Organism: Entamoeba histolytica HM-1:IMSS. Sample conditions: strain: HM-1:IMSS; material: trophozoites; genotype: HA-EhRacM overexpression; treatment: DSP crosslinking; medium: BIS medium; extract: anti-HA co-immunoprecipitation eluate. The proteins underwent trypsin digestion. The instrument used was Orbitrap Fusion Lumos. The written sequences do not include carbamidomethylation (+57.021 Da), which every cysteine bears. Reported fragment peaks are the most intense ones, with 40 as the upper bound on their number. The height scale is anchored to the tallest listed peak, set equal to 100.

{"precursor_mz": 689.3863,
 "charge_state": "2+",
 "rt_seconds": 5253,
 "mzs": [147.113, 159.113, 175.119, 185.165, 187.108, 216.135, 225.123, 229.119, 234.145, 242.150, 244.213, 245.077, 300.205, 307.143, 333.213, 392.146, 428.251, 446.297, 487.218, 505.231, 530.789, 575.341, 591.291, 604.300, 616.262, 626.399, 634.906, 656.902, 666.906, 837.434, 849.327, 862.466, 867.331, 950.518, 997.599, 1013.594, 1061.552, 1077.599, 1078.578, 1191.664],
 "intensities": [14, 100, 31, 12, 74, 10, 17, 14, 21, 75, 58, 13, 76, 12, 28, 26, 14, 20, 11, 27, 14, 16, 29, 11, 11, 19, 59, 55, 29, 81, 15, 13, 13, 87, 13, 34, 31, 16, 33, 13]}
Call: SVIQIFDEIVSK
Assignment confidence: 99%
Elemental formula: C63H104N14O20 | Monoisotopic mass: 1376.7551 Da | Precursor mass error: +2.1 ppm | Bond coverage: 9 of 11 | Protein: Uncharacterized protein (EHI_006950, C4M0G8) | Residues the ladder does not order: S1-V2, F6-D7
Explained peaks:
- y1, 147.113
- a2, 159.113
- b2, 187.108
- y2-H2O, 216.135
- y2, 234.145
- int. IQ, 242.150
- int. DE, 245.077
- y3, 333.213
- int. FDE, 392.146
- b4, 428.251
- y4, 446.297
- int. IFDE, 505.231
- y9-H2O^2, 530.789
- y5, 575.341
- y7, 837.434
- y8, 950.518
- y9-NH3, 1061.552
- y9, 1078.578
- y10, 1191.664